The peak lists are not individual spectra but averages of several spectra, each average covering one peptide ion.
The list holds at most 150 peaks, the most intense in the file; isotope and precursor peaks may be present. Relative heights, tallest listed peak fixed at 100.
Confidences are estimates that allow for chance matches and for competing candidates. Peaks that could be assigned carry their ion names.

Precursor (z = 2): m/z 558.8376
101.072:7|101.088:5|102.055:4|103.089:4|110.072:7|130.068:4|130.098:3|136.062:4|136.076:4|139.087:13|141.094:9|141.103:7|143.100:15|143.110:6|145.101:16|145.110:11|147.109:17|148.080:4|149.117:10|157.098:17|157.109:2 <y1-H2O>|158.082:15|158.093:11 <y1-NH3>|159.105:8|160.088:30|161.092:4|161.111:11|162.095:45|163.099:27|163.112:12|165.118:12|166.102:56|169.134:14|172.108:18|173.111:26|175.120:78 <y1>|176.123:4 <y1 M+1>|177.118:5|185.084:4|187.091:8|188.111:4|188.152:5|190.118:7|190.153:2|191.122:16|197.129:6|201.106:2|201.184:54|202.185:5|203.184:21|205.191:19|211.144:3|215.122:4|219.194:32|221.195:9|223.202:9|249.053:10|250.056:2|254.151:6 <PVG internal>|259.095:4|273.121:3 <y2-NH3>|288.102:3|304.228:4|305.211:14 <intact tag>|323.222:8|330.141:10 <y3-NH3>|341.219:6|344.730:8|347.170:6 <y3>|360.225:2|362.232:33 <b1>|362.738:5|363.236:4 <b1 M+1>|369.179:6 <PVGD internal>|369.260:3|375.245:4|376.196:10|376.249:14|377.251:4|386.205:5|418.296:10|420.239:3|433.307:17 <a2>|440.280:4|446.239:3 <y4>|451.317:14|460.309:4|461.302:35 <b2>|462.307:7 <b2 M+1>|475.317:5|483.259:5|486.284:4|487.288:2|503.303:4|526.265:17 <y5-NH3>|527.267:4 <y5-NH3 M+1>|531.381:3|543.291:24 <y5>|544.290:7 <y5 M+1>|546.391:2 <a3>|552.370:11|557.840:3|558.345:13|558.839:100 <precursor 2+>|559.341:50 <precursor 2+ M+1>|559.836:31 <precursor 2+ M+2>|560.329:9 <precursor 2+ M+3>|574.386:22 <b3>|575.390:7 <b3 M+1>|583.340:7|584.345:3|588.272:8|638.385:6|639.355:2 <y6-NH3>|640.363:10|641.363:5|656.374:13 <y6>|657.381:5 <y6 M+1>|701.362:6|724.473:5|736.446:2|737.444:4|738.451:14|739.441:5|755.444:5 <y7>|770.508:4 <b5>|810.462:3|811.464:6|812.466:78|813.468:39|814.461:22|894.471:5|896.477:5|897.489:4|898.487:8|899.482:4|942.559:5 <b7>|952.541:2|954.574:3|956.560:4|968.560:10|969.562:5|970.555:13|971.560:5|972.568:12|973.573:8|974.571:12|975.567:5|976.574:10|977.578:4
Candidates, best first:
  [+304.2054]-GVLPVGDR | secure
Modified residues: an iTRAQ 8-plex tag on the N-terminus | Monoisotopic mass: 1115.6606 Da | Intensity explained: 32% | Bonds covered: 6 of 7 | From protein: Nitrate/nitrite sensor protein NarX (narX, P0AFA2) | Residues whose order the peaks leave open: G6-D7

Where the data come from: The sample originates from Escherichia coli. Fragmentation: HCD.